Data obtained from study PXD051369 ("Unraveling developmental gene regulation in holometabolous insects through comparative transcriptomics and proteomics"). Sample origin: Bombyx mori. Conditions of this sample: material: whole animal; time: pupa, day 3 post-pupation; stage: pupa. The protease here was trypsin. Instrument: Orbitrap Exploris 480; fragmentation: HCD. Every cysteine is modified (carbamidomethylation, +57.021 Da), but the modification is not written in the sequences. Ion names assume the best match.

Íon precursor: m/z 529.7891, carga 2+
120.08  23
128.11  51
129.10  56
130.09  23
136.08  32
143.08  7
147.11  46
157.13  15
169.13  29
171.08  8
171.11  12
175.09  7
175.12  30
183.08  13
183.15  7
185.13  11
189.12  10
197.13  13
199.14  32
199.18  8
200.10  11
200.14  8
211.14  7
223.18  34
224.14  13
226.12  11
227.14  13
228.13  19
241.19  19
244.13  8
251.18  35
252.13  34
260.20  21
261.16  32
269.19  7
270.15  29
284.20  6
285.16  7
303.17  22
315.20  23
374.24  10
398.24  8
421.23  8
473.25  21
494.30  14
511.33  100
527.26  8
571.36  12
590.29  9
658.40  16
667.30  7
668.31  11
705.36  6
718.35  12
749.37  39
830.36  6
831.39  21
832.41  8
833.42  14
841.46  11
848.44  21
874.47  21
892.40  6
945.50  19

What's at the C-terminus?
The residue is lysine (K).

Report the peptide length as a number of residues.
Residues: 10.

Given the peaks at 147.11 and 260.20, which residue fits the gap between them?
Gap 113.09: leucine or isoleucine (L/I), residue mass 113.08.

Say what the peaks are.
147.11 (y1); 260.20 (y2); 749.37 (y7); 848.44 (y8); 945.50 (y9); 473.25 (y9++); 211.14 (b2); 129.10 (y1-H2O); 130.09 (y1-NH3); 183.15 (a2)

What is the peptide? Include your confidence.
#1 IPVSSDEALK (confidence 99%)